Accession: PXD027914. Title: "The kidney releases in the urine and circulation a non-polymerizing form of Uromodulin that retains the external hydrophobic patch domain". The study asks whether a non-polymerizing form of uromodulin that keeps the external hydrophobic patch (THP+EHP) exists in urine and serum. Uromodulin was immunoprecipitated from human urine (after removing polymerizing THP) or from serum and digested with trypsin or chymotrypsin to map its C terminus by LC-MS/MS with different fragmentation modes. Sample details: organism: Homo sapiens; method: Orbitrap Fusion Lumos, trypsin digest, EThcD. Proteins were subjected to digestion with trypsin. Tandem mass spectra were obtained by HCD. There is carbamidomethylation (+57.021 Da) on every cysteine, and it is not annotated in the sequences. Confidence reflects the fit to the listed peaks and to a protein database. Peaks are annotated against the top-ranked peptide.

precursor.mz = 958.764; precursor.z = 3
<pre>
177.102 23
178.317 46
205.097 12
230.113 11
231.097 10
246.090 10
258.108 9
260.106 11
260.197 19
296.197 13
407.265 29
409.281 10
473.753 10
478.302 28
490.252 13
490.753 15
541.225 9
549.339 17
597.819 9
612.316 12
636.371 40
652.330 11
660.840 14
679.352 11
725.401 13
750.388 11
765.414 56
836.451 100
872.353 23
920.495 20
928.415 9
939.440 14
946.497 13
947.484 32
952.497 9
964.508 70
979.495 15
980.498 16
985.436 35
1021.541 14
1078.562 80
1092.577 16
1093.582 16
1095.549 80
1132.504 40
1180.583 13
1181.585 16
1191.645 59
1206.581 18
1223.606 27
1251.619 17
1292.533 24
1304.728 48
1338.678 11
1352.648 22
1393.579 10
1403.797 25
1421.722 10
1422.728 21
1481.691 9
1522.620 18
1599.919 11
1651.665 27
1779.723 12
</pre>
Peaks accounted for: 836.451 (y8) | 1095.549 (y10) | 964.508 (y9) | 765.414 (y7) | 636.371 (y6) | 1132.504 (b10) | 985.436 (b9) | 947.484 (y9-NH3) | 407.265 (y3) | 478.302 (y4) | 1223.606 (y11) | 1651.665 (b14) | 1292.533 (b11) | 872.353 (b8) | 177.102 (a2) | 1352.648 (y12) | 260.197 (y2) | 1522.620 (b13) | 1206.581 (y11-NH3) | 549.339 (y5) | 946.497 (y9-H2O) | 1779.723 (b15) | 205.097 (b2) | 260.106 (internal-QM) | 230.113 (internal-TQ) | 1393.579 (b12) | 231.097 (internal-TE) | 473.753 (y9-H2O²⁺) | 258.108 (internal-EQ) | 1481.691 (y13)
Possible identities: {"GFTQDDAHIFCTEEQMQAESAAFIK": "high"}
Mods: only the fixed ones
Explained intensity: 57%
Bond coverage: 17 of 24
Precursor neutral mass: 2873.270 Da
Order not shown by the fragments: G1-F2, T3-H8, I24-K25
Probably mixed in: HGALLNSSQALTSGLGLALQTADFKDDK (3+), giving 652.330 (y5) | 939.440 (y8) | 979.495 (b10) | 1092.577 (b11) | 1180.583 (y10) | 1251.619 (y11) | 1421.722 (y13)